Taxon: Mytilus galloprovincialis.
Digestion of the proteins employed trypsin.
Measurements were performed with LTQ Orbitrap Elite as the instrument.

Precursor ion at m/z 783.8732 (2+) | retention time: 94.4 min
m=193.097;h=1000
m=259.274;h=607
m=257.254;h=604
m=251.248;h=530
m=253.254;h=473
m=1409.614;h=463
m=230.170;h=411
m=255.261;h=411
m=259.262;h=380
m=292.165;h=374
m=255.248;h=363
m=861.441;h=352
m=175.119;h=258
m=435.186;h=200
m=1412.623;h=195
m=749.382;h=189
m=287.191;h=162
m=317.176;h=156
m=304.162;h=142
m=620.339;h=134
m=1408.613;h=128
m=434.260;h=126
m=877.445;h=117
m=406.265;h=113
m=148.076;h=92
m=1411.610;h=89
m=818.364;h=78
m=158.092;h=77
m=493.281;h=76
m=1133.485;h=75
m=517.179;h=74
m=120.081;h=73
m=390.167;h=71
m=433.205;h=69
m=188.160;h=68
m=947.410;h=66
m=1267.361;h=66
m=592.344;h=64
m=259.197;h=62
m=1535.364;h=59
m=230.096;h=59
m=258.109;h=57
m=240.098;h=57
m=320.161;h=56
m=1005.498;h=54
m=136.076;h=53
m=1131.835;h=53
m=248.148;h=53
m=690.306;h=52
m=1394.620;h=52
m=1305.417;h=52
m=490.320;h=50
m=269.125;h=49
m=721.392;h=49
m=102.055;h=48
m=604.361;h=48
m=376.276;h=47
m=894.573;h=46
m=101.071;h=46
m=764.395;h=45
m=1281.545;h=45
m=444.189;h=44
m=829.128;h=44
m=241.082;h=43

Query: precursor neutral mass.
Applying (m/z − 1.00728) × 2 yields 1565.732 Da.

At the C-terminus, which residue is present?
Arginine, symbol R.

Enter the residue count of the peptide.
10 residues.

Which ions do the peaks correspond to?
101.071 imm Q; 102.055 imm E; 120.081 imm F; 158.092 y1-NH3; 175.119 y1; 230.170 cleaved tag; 259.197 a1; 287.191 b1; 304.162 y2; 406.265 a2; 433.205 y3; 434.260 b2; 592.344 a3; 620.339 b3; 690.306 y5; 721.392 a4; 749.382 b4; 818.364 y6; 877.445 b5; 947.410 y7; 1005.498 b6; 1133.485 y8

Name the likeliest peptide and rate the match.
{"[TMT6plex]-GFWEQQEEER": 0.99}